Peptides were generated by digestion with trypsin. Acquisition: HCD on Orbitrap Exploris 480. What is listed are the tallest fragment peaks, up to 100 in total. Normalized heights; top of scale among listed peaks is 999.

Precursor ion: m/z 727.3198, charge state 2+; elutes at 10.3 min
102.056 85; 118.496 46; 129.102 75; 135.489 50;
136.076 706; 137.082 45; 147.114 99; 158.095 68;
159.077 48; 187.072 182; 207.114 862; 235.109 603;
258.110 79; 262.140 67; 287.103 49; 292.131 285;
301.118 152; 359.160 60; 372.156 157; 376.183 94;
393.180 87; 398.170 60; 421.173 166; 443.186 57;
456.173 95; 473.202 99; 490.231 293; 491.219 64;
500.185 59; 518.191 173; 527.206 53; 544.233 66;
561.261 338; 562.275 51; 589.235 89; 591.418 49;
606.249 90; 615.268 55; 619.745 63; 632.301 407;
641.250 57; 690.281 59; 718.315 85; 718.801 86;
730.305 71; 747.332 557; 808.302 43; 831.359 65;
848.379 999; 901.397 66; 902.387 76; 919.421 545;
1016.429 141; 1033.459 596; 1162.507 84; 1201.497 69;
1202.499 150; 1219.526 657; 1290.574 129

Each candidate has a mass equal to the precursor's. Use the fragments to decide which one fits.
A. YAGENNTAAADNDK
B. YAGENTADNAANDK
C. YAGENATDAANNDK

C; YAGENATDAANNDK. b and y ions matched: 12 for A, 13 for B and 17 for C.

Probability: 0.99
Fragment assignments: 102.056: imm E | 129.102: y1-H2O | 136.076: imm Y | 137.082: imm Y iso1 | 147.114: y1 | 159.077: int GE-CO | 187.072: int GE | 207.114: a2 | 235.109: b2 | 258.110: int AGE | 262.140: y2 | 292.131: b3 | 301.118: int GEN | 359.160: y3-NH3 | 372.156: int AGEN | 376.183: y3 | 393.180: a4 | 421.173: b4 | 473.202: y4-NH3 | 490.231: y4 | 518.191: b5-NH3 | 544.233: y5-NH3 | 561.261: y5 | 589.235: b6-NH3 | 606.249: b6 | 615.268: y6-NH3 | 632.301: y6 | 690.281: b7-NH3 | 718.315: parent-H2O^2 | 718.801: parent-NH3^2 | 730.305: y7-NH3 | 747.332: y7 | 831.359: y8-NH3 | 848.379: y8 | 901.397: y9-H2O | 902.387: y9-NH3 | 919.421: y9 | 1016.429: y10-NH3 | 1033.459: y10 | 1162.507: y11 | 1201.497: y12-H2O | 1202.499: y12-NH3 | 1219.526: y12 | 1290.574: y13